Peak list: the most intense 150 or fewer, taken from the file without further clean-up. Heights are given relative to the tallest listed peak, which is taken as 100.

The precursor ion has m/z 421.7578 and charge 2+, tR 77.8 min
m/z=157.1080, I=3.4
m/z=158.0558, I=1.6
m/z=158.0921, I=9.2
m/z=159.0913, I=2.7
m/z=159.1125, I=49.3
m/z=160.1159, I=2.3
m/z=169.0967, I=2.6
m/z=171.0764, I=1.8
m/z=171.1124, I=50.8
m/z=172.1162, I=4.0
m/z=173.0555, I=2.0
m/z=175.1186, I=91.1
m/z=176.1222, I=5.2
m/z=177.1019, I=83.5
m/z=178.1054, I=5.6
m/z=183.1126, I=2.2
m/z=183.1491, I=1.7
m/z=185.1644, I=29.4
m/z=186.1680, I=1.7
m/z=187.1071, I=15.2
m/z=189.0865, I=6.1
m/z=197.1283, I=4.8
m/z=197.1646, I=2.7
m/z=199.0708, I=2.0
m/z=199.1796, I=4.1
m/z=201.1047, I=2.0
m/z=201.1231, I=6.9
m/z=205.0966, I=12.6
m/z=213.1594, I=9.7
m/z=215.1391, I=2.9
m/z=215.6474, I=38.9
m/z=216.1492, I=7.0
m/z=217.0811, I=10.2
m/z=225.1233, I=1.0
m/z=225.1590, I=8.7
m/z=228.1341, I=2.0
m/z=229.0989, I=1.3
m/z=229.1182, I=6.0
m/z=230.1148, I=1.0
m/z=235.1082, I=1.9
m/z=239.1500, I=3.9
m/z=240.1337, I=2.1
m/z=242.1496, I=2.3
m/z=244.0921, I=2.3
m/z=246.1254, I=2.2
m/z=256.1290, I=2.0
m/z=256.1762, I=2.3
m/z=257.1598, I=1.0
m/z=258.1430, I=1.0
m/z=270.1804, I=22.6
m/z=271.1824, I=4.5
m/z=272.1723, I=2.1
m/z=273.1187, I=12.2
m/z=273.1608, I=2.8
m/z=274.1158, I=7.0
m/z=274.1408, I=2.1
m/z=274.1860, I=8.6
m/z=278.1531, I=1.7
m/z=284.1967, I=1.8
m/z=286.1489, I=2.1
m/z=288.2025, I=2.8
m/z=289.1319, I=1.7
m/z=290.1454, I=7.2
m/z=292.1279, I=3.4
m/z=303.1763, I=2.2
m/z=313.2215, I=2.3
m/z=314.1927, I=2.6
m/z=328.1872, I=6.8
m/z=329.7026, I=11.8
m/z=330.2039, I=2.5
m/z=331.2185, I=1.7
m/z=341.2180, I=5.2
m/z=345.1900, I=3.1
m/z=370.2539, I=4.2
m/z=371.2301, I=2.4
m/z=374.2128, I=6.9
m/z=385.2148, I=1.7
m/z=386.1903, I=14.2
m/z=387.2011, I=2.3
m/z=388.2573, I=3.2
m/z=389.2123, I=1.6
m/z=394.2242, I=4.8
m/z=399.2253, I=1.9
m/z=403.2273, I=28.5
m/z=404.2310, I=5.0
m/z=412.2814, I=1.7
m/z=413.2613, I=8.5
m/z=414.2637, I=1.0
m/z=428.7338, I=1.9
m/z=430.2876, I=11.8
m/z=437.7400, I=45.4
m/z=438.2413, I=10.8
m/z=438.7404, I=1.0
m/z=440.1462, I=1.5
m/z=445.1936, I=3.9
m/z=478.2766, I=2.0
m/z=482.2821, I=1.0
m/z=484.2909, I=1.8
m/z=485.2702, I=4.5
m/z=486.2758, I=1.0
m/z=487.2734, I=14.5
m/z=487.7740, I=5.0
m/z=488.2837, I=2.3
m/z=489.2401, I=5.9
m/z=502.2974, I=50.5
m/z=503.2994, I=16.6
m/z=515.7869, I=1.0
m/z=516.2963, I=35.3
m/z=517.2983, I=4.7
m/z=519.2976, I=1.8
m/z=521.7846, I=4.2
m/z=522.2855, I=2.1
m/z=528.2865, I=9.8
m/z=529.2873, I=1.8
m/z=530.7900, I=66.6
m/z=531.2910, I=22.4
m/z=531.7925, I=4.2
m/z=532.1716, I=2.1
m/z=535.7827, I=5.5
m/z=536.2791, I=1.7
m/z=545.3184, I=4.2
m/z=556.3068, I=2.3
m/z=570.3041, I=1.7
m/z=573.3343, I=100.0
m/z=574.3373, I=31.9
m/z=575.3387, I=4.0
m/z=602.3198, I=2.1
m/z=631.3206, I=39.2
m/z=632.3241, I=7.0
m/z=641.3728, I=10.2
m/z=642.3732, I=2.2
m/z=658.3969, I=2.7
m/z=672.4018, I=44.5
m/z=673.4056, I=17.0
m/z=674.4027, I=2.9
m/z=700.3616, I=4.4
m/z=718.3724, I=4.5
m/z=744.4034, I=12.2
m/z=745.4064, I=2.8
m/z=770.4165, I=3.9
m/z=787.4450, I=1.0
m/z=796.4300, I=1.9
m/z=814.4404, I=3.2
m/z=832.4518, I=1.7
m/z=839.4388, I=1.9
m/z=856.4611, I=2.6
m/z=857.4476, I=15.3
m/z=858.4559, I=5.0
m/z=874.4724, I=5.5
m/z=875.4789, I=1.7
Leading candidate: GLVAVLDR, near certain
Precursor error: -1.3 ppm | Cleavages seen: 6 of 7 | Protein: Phosphoadenosine phosphosulfate reductase (SPO2652, Q5LQ44) | Position in protein: 266-273 | Residues the ladder does not order: G1-L2
Peaks accounted for:
- 573.3343: y5
- 175.1186: y1
- 171.1124: b2
- 502.2974: y4
- 672.4018: y6
- 574.3373: y5 iso1
- 403.2273: y3
- 270.1804: b3
- 673.4056: y6 iso1
- 503.2994: y4 iso1
- 273.1187: y2-NH3
- 158.0921: y1-NH3
- 290.1454: y2
- 328.1872: internal VLD
- 176.1222: y1 iso1
- 341.2180: b4
- 404.2310: y3 iso1
- 485.2702: y4-NH3
- 271.1824: b3 iso1
- 575.3387: y5 iso2
- 172.1162: b2 iso1
- 157.1080: y1-H2O
- 674.4027: y6 iso2
- 313.2215: a4
- 556.3068: y5-NH3
- 399.2253: internal AVLD
- 284.1967: internal LVA
- 484.2909: y4-H2O
- 385.2148: y3-H2O
- 486.2758: y4-NH3 iso1
Probably mixed in: GFSVSELDVRR (3+), giving b2 205.0966, b3 292.1279, y2 331.2185, y3 430.2876, y4 545.3184, y5 658.3969, y6 787.4450, y7 874.4724

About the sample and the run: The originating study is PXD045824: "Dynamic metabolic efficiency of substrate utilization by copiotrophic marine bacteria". The study's record names Alteromonas macleodii and Ruegeria pomeroyi DSS-3. Recorded for this sample: strain: DSS-3; material: cells; medium: acetate. The proteins underwent trypsin digestion. Acquisition instrument: Orbitrap Fusion.